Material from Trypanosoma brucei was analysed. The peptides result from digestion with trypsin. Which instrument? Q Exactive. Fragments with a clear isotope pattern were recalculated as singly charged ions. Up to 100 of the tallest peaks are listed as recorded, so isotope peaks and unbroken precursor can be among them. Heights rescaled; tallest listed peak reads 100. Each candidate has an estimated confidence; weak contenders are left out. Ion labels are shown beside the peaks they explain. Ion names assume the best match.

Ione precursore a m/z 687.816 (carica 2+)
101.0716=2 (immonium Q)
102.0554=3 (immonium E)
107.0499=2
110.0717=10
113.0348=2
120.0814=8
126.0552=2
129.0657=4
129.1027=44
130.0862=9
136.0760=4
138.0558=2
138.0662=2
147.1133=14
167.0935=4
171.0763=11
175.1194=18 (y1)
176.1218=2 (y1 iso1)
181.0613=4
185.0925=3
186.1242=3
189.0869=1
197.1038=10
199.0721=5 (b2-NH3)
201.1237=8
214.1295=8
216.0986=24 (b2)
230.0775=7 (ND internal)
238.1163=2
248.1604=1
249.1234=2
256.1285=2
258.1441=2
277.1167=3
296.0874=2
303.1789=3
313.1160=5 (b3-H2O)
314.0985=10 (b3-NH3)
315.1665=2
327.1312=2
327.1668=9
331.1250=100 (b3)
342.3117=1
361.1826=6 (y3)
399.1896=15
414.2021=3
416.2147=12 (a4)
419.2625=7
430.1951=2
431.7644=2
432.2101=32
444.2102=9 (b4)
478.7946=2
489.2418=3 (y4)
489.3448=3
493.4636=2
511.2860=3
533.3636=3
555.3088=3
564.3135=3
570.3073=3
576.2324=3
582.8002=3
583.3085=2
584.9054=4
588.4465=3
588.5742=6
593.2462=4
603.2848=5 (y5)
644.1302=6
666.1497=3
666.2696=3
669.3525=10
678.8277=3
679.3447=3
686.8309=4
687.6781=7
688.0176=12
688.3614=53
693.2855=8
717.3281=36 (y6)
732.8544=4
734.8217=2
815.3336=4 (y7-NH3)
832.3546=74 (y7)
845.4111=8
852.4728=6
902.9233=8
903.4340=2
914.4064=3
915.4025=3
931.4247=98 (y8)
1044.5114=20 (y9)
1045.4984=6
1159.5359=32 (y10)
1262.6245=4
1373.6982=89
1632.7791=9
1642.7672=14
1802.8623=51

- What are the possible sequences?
  TNDIVDNNQGER, 0.99

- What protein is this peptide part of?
  Uncharacterized protein (Tb11.55.0015, Q386Z0), residues 22 to 33.

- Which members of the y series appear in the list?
  y1, y3, y4, y5, y6, y7, y8, y9 and y10.